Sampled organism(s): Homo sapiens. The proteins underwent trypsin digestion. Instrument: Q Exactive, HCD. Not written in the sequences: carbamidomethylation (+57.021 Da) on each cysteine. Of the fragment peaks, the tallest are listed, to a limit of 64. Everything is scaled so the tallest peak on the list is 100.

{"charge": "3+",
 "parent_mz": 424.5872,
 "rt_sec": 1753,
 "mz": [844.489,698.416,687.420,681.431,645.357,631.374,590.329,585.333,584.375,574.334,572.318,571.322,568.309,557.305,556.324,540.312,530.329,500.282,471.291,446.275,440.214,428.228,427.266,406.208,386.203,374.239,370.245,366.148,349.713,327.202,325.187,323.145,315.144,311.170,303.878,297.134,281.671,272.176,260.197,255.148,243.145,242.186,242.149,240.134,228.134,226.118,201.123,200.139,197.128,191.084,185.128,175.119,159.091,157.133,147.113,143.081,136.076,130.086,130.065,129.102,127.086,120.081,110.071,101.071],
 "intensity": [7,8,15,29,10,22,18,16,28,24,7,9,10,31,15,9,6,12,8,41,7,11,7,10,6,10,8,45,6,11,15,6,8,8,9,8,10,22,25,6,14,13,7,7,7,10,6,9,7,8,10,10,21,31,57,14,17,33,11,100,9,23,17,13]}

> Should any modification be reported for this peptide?
Modifications to report: none.

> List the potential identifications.
LKQTNLQWIK, firm

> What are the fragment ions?
Q immonium at 101.071, y1-H2O at 129.102, y1-NH3 at 130.086, y1 at 147.113, W immonium at 159.091, b2 at 242.186, y2 at 260.197, b6²⁺ at 349.713, b3 at 370.245, int(LQW) at 428.228, y3 at 446.275, b4 at 471.291, y4-H2O at 556.324, y4-NH3 at 557.305, b5-NH3 at 568.309, y9-NH3²⁺ at 571.322, y4 at 574.334, b5 at 585.333, y5 at 687.420, b6 at 698.416